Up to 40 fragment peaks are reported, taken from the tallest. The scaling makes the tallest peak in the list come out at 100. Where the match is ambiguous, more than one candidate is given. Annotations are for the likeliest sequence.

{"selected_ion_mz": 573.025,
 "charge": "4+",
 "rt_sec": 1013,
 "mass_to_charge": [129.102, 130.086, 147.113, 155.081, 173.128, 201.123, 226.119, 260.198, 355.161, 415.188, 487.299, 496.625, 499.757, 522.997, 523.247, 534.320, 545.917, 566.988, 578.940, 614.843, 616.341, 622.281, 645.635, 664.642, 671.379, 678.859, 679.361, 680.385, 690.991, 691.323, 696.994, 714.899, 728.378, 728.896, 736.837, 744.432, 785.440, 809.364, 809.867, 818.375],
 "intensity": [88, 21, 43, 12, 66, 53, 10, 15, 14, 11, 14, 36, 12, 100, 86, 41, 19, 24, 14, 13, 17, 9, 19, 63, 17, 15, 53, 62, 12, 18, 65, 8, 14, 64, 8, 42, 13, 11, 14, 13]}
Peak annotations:
415.188,y3
499.757,y8++
736.837,y13++
818.375,y14++
545.917,y14+++
578.940,y15+++
645.635,y17+++
664.642,y18+++
696.994,y19+++
522.997,y19++++
201.123,b2
809.364,y14-H2O++
809.867,y14-NH3++
173.128,a2
226.119,int(PGA)
355.161,int(PGAE)
523.247,y19++++ iso1
Potential peptides:
1) SLPGAEVYASSNDGRVRDHCR | high, 90%
PTMs: none | Calculated monoisotopic mass: 2288.0716 Da | Share of listed intensity explained: 47% | Backbone bonds with an ion: 8 of 20 | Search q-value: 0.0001 | Organism: Akkermansia muciniphila | Observed mass: 2288.071 Da | Order not shown by the fragments: S1-L2, A5-E6, A9-D13, G14-D18, H19-R21

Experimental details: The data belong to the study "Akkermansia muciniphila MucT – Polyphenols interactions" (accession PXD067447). organism=Akkermansia muciniphila ATCC BAA-835. Recorded for this sample: strain: MucT (ATCC BAA-835); material: cells; medium: basal medium; treatment: vehicle control; time: 21 h. The proteins underwent trypsin digestion. Fragmentation: HCD; instrument: Orbitrap Exploris 480.